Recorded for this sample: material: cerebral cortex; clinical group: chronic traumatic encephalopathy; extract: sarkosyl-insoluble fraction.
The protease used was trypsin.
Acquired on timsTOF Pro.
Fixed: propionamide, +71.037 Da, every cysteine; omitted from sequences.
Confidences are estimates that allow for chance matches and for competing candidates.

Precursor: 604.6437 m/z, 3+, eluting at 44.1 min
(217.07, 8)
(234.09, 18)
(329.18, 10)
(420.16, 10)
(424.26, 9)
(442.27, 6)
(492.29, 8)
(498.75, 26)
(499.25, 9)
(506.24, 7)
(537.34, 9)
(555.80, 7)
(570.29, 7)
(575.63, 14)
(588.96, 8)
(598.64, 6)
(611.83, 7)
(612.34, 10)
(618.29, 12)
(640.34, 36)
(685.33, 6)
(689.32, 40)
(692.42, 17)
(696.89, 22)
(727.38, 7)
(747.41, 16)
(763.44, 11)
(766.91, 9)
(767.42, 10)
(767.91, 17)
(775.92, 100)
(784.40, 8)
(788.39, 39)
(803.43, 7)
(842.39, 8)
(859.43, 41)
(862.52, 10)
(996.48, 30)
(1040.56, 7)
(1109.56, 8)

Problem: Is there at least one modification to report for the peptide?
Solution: None.

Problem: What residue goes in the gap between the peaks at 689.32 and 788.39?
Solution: The two peaks differ by 99.07; this matches valine (V), residue mass 99.07.

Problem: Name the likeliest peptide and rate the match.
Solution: SCGTIGLIHAVANNQDK (prob. 0.99)

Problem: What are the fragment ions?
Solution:
a2 234.09
int. GTIG 329.18
b4 420.16
y9++ 498.75
precursor-H2O+++ 598.64
y11++ 611.83
y11++ M+1 612.34
y5 618.29
y12++ 640.34
b7-H2O 685.33
y6 689.32
y13++ 696.89
y14++ 747.41
y15-H2O++ 766.91
y15++ 775.92
y7 788.39
y8-NH3 842.39
y8 859.43
y9 996.48
y10 1109.56

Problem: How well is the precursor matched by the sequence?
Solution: Computed m/z 604.6405, giving +5.3 ppm error.